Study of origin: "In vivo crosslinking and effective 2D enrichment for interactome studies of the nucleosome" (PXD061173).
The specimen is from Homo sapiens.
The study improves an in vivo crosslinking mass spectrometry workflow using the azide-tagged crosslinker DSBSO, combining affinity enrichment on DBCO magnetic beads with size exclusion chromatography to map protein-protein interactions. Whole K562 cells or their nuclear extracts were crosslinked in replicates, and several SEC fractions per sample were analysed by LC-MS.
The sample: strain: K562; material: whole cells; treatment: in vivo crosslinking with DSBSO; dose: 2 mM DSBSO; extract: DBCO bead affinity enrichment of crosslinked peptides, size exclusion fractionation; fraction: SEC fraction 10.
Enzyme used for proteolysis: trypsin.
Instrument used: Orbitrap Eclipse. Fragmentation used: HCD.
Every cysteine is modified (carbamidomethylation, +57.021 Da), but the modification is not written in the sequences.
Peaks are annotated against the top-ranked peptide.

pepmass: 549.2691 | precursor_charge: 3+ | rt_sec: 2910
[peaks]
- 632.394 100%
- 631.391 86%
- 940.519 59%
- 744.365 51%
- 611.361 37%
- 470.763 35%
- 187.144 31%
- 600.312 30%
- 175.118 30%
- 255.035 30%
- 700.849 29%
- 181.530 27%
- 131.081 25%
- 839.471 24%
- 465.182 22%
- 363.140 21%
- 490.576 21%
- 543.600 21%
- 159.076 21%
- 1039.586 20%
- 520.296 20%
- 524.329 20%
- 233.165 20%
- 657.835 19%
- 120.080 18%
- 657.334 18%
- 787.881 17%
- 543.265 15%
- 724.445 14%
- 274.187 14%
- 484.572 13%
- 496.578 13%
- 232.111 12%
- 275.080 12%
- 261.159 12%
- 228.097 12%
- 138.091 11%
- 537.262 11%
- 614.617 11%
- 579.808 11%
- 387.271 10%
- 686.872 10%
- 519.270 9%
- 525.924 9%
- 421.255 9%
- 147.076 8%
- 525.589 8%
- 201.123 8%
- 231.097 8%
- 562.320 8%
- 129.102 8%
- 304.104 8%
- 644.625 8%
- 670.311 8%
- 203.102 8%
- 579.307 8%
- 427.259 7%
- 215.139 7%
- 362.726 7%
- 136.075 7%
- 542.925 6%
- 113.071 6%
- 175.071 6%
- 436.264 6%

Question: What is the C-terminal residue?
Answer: It is arginine (R).

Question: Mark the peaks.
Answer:
a2 131.081
int SS-CO 147.076
b2 159.076
int SS 175.071
y1 175.118
int VT 201.123
b3-H2O 228.097
y2 274.187
int NC 275.080
y6^2+ 362.726
y3 387.271
y8^2+ 470.763
y13^3+ 496.578
y9^2+ 520.296
y4 524.329
y14^3+ 525.589
y14^3+ isotope 525.924
prec-H2O^3+ 543.265
prec-H2O^3+ isotope 543.600
y10^2+ 600.312
y5 611.361
y11^2+ 657.334
y11^2+ isotope 657.835
y12^2+ 700.849
y6 724.445
y13^2+ 744.365
y14^2+ 787.881
y7 839.471
y8 940.519
y9 1039.586

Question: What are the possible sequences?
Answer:
1. ASSSNCVTDISHLVR (0.99)